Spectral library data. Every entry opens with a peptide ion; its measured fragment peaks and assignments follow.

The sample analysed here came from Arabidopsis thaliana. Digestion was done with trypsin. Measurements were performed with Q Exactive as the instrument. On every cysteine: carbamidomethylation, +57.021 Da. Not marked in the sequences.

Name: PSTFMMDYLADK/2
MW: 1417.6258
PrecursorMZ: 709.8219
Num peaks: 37
333.19 28
405.22 11
415.20 9 b4-18
433.21 10 b4
446.27 20 y4
463.22 5 int(DYLA)
488.26 9
525.18 4 int(FMMD)
541.18 3 int(MMDY)
555.31 5
593.28 4
599.38 15
609.33 29 y5
626.25 3
654.26 3
678.34 7
695.29 3 b6
705.38 8
724.36 22 y6
749.37 23
769.49 14
810.32 10 b7
818.45 5
855.39 56 y7
862.45 21
882.57 10
933.49 33
973.38 7 b8
986.43 78 y8
1044.53 14
1046.56 5
1061.55 9
1103.59 23
1133.50 62 y9
1174.64 13
1234.55 69 y10
1321.58 100 y11
Certainty: confident, 99%

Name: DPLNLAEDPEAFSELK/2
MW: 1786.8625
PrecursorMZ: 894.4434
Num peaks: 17
326.18 15
423.20 7
440.22 26 b4
476.27 10 y4
536.27 4 b5-17
553.30 23 b5
607.31 4 b6-17
623.34 14 y5
661.29 4 int(PEAFSE)
694.38 9 y6
774.37 5
920.48 85 y8
1035.51 22 y9
1164.55 45 y10
1235.58 100 y11
1348.67 33 y12
1462.70 50 y13
Certainty: confident, 99%